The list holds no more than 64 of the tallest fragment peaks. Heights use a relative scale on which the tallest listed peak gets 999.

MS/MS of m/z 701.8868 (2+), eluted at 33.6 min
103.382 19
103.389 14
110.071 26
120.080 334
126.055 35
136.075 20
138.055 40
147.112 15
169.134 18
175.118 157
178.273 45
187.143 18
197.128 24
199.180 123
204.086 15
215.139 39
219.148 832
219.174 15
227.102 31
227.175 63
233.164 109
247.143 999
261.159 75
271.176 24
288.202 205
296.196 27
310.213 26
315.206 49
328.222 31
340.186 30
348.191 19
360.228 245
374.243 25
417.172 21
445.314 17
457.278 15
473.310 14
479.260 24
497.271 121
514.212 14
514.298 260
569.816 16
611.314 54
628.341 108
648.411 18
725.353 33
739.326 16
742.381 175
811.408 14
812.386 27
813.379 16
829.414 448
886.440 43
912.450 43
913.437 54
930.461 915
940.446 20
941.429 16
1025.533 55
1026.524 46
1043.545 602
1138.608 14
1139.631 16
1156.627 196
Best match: not identified

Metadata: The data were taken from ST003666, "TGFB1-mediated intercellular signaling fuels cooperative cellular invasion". Sample from Homo sapiens. Sample details: material: conditioned medium; strain: follower subpopulation. Digest: trypsin. Precursors were fragmented using HCD; instrument: Thermo Orbitrap Fusion Lumos Tribrid.